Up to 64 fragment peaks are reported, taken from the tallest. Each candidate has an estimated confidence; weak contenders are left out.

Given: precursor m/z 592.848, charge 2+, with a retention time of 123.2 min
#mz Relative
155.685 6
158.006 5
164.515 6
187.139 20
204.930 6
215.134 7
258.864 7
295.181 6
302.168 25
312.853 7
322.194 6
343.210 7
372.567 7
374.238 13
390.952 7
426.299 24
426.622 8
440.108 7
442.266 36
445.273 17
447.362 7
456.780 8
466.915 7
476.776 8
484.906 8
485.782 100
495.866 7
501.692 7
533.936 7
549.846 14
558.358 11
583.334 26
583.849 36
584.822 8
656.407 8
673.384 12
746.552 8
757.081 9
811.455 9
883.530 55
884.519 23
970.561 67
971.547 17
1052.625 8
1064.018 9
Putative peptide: TISPLDLAKLN (0.99)
Chemical formula: C53H93N13O17
Monoisotopic mass: 1183.6812 Da
Share of listed intensity explained: 56%
Bond coverage: 7 of 10
Taxon: Homo sapiens
Observed mass: 1183.681 Da
Residues the ladder does not order: T1-I2, P4-L5, K9-L10
Peak assignments:
- b3+, 302.168
- y3+, 374.238
- y8++, 442.266
- y4+, 445.273
- y9-H2O++, 476.776
- y9++, 485.782
- y5+, 558.358
- parent-H2O++, 583.849
- y6+, 673.384
- b8+, 811.455
- y8+, 883.530
- y9+, 970.561
- b10+, 1052.625

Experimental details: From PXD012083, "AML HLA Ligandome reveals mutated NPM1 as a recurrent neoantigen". Sample origin: Homo sapiens. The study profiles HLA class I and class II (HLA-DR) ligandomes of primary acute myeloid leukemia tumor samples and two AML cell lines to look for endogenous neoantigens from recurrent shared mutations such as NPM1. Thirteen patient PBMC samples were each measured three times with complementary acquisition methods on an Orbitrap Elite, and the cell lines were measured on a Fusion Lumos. Sample conditions: material: peripheral blood mononuclear cells; clinical group: acute myeloid leukemia; extract: HLA-bound peptides (immunoprecipitation). These are peptides measured without any protease digest. Frag. method: CID.